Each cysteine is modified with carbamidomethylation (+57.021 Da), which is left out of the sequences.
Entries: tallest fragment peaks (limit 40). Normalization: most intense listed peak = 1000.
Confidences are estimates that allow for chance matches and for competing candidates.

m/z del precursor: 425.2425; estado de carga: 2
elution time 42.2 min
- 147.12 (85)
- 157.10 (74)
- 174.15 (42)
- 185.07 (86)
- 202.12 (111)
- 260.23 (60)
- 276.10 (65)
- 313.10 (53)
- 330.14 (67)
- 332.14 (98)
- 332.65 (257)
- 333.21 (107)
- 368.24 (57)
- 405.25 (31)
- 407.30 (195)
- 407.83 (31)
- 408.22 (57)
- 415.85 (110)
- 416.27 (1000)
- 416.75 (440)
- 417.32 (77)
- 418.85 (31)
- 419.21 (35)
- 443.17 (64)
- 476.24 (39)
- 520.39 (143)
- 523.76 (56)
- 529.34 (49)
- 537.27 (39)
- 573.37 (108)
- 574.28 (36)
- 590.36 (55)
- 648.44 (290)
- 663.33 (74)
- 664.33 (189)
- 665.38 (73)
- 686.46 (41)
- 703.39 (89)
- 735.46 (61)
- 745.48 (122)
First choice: NSQIFIK (99%)
Modifications: none
Elemental formula: C39H64N10O11
Matched intensity: 56%
Bonds covered: 6 of 6
Measured neutral mass: 848.470 Da
Termini: one end was not made by the enzyme
Residues whose order the peaks leave open: none
Fragment annotation:
y1: 147.12
y2: 260.23
y3: 407.30
y4: 520.39
y5: 648.44
y6: 735.46
y6^2: 368.24
b2: 202.12
b3: 330.14
b4: 443.17
b5: 590.36
b6: 703.39
b2-NH3: 185.07
b3-NH3: 313.10
b5-NH3: 573.37
b6-NH3: 686.46
a2: 174.15
precursor-H2O^2: 416.27
b5-NH3 isotope: 574.28

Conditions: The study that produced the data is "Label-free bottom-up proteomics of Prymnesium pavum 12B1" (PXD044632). Source organism: Prymnesium parvum. The sample: strain: 12B1; material: lyophilized cell pellet; extract: tryptic peptides (urea/SDS lysate). Digestion: trypsin. Peptides were fragmented with CID and the spectra were recorded on Orbitrap Fusion. MS2 resolution: low (0.5 m/z tolerance).